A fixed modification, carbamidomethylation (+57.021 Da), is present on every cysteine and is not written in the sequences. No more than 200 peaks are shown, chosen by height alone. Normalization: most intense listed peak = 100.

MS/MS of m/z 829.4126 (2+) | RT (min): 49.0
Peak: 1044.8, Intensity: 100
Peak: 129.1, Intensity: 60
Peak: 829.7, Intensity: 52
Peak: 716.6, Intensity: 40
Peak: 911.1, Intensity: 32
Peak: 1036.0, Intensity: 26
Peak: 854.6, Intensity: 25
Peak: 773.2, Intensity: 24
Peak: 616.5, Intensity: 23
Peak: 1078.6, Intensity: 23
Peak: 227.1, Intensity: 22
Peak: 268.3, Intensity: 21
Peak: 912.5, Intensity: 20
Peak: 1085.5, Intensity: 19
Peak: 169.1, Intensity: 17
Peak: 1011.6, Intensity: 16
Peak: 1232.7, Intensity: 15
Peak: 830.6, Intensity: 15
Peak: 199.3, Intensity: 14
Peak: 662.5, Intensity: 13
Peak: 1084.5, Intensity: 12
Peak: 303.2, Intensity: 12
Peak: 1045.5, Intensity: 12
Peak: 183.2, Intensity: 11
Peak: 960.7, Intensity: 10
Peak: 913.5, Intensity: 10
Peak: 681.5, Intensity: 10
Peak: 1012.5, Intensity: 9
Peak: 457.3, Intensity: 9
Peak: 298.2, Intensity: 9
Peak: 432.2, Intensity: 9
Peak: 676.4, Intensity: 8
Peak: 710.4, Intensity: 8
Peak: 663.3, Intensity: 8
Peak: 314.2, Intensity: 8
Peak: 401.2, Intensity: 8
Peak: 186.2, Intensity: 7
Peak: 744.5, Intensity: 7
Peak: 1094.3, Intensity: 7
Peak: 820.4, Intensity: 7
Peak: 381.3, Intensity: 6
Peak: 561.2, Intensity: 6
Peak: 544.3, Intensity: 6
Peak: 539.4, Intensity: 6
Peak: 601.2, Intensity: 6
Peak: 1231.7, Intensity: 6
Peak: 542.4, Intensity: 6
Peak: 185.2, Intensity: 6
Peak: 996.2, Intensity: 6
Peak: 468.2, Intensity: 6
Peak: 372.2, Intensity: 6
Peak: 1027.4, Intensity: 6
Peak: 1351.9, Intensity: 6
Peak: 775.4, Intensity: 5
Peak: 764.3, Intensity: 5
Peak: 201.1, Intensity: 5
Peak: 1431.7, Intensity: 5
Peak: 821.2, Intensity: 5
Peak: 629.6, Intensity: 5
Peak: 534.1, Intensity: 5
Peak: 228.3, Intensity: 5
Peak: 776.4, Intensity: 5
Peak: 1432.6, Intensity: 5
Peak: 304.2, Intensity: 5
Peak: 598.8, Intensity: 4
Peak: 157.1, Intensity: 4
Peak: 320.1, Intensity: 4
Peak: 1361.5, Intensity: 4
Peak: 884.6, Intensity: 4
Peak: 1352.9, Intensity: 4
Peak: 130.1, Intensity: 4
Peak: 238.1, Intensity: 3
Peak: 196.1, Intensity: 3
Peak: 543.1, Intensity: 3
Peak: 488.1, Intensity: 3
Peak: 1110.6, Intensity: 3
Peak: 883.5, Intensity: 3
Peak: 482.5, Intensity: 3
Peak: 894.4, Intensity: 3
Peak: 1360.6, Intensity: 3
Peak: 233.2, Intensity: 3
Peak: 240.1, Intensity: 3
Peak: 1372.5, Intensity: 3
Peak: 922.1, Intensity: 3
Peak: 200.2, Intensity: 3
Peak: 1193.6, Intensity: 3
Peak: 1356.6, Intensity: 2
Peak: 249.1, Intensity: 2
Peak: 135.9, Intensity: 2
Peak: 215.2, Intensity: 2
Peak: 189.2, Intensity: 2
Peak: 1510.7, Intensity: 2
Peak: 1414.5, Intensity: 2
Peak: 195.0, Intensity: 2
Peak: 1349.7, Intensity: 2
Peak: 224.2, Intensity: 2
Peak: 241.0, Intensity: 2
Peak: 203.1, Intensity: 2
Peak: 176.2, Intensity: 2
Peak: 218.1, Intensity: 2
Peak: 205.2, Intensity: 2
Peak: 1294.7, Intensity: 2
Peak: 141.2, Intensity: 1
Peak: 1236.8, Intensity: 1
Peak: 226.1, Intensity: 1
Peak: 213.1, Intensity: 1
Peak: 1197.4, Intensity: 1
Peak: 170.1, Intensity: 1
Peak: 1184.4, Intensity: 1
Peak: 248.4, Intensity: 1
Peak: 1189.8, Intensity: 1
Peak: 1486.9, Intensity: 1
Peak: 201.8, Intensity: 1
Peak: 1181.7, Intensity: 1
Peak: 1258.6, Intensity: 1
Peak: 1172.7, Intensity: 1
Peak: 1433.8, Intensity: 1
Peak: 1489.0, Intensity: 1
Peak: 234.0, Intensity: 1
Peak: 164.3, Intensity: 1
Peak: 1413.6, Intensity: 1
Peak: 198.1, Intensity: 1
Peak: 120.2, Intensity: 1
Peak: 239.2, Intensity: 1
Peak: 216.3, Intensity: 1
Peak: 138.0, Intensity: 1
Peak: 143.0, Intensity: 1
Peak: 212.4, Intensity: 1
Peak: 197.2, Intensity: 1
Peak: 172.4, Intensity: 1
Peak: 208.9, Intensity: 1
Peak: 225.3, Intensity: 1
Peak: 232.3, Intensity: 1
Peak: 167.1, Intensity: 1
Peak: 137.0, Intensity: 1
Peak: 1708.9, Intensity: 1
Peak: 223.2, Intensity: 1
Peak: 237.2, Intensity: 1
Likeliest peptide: ILAEFGDHLTEEQR
Confidence in the match: 0.99
PTMs: none
Chemical formula: C72H112N20O25
Calculated mass: 1656.8107 Da
Cleavages seen: 11 of 13
Source protein: Isocitrate dehydrogenase [NADP] (MSMEG_1654, A0QSZ3)
Order taken from the database: G6-D7, Q13-R14
Assignments: y2 at 303.2, y3 at 432.2, y4 at 561.2, y5 at 662.5, y6 at 775.4, y7 at 912.5, y9 at 1084.5, y10++ at 616.5, y11 at 1360.6, y12 at 1431.7, y12++ at 716.6, y13++ at 773.2, b2 at 227.1, b3 at 298.2, b8 at 883.5, y1-H2O at 157.1, y4-NH3 at 544.3, y7-H2O at 894.4, a2 at 199.3, prec-H2O++ at 820.4, y7 isotope at 913.5, y12 isotope at 1432.6

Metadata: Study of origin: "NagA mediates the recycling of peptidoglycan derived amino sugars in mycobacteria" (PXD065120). The sample is from Mycolicibacterium smegmatis. Sample details: material: whole cells; medium: Middlebrook 7H9; time: mid-exponential phase (OD600 0.8); genotype: wild type. enzyme=trypsin. Mass spectrometer used: Orbitrap Fusion. The fragment scans are low resolution (about ±0.5 m/z).